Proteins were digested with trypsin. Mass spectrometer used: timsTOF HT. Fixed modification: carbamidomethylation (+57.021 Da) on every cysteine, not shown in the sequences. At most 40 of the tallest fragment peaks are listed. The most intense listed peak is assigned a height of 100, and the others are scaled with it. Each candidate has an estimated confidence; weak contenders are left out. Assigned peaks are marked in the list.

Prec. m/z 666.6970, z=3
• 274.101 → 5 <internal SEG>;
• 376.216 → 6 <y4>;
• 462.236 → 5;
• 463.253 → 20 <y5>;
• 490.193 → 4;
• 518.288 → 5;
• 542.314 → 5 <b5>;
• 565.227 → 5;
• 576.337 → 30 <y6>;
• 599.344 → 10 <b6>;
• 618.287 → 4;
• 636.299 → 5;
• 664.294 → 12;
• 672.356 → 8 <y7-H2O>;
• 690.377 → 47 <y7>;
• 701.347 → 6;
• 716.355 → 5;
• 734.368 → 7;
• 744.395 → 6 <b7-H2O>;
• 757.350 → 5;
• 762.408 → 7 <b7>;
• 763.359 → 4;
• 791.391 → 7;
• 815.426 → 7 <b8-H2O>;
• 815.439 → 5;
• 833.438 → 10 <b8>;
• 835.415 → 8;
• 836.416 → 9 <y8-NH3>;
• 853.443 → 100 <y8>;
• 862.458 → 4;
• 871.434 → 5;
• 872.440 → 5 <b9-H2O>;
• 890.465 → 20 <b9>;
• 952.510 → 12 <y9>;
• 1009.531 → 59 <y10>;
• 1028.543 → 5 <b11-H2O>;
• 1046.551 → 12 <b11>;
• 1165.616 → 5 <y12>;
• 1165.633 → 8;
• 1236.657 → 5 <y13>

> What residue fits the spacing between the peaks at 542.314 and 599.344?
Taking the difference yields 57.030, in agreement with glycine (G), residue mass 57.021.

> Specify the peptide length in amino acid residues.
Its length is 20 residues.

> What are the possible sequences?
LLVSEGYAGVGVYNLSTGAK - very high, 99%

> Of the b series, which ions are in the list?
b5, b6, b7, b8, b9 and b11.